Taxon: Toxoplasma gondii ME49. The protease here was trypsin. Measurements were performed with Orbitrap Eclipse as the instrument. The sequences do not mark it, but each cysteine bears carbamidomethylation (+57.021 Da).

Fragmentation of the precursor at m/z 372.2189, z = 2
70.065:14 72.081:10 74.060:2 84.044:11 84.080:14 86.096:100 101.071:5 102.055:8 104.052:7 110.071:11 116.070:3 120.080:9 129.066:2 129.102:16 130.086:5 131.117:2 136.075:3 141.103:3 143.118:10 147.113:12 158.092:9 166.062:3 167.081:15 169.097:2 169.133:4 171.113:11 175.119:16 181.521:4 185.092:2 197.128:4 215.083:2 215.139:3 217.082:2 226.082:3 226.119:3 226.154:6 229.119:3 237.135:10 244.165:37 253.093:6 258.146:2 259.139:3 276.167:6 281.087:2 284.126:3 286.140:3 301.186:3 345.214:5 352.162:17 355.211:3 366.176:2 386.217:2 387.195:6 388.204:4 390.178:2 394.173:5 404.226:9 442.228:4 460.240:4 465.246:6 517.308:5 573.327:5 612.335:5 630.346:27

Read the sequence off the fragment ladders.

Since the precursor at m/z 372.2189 has charge 2+, its neutral mass is 742.423 Da.

y ladder, starting at 19.018 for water plus a proton, read from the C-terminus:
y1 147.113: +128.095 = K
y2 244.165: +97.052 = P
y3 345.214: +101.049 = T
y4 460.240: +115.026 = D
y5 573.327: +113.087 = L/I
y6 630.346: +57.019 = G
Mass difference, last y ion to MH+: 113.08 = L/I

Result: LGLDTPK, 742.423 Da (calculated). Caveat: nothing in these steps tells L from I.

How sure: near certain
Marked peaks: 70.065 = imm P, 74.060 = imm T, 84.080 = imm K-NH3, 86.096 = imm L/I, 129.102 = y_1-H2O, 130.086 = y_1-NH3, 143.118 = a_2, 147.113 = y_1, 171.113 = b_2, 217.082 = internal-DT, 226.154 = y_2-H2O, 229.119 = internal-LD, 244.165 = y_2, 286.140 = internal-GLD, 345.214 = y_3, 442.228 = y_4-H2O, 460.240 = y_4, 573.327 = y_5, 612.335 = y_6-H2O, 630.346 = y_6
Probable second peptide in the scan: VHDLMLQTR/3 at m/z 371.53, with 175.119 = y_1, 237.135 = b_2, 276.167 = y_2, 352.162 = b_3, 404.226 = y_3, 465.246 = b_4, 517.308 = y_4